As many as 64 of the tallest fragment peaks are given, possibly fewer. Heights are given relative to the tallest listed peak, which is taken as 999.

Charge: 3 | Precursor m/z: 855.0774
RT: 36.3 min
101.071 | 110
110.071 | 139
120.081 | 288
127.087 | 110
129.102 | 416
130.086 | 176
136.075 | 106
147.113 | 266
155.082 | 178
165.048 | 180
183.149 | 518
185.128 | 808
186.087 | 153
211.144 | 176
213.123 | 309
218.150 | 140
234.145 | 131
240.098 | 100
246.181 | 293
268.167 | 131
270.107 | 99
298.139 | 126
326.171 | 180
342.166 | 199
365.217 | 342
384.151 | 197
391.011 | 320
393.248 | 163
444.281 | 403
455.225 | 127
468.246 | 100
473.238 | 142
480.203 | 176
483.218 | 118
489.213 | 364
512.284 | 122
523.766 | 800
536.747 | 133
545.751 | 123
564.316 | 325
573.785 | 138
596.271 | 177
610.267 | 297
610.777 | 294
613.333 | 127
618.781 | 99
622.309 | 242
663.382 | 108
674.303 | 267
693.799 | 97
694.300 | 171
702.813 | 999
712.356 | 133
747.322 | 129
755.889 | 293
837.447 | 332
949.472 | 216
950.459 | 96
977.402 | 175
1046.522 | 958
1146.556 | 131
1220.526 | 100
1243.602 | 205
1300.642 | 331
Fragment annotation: [(147.113, "y1 +K"), (246.181, "y2 +V"), (564.316, "y5 +GFN"), (663.382, "y6 +V"), (949.472, "y9 +GDN"), (1046.522, "y10 +P"), (523.766, "y10 2+"), (213.123, "b2 +[Delta:H(2)C(2)]-SV"), (342.166, "b3 +E"), (610.267, "b5 +MH"), (747.322, "b6 +H"), (489.213, "b8 2+ +ET"), (545.751, "b9 2+ +L"), (674.303, "b11 2+ +EQ"), (702.813, "b12 2+ +G"), (129.102, "y1-H2O"), (130.086, "y1-NH3"), (480.203, "b8-H2O 2+"), (536.747, "b9-H2O 2+"), (694.300, "b12-NH3 2+"), (185.128, "a2"), (127.087, "int(PG-CO)"), (155.082, "int(PG)"), (183.149, "int(LP-CO)"), (186.087, "int(QG)"), (211.144, "int(LP)"), (268.167, "int(GLP)"), (270.107, "int(PGD)"), (384.151, "int(PGDN)"), (483.218, "int(PGDNV)"), (101.071, "immonium Q"), (110.071, "immonium H"), (120.081, "immonium F")]
Shortlist:
  [Delta:H(2)C(2)]-SVEMHHETLEQGLPGDNVGFNVK	high
Modifications: an acetaldehyde adduct on the N-terminus | Share of listed intensity explained: 63% | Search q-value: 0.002 | Neutral mass: 2562.210 Da

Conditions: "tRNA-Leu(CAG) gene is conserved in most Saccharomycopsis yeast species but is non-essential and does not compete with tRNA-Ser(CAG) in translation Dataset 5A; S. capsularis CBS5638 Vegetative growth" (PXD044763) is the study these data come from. The sample was taken from Saccharomycopsis capsularis. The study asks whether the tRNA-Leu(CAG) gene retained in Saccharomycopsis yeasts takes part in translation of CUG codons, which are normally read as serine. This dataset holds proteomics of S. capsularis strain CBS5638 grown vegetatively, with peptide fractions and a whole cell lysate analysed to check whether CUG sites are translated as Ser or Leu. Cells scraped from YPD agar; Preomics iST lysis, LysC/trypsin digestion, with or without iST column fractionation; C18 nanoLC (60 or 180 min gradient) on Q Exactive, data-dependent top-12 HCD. enzyme=trypsin. The peptide ions were fragmented by HCD; the mass spectrometer was Q Exactive.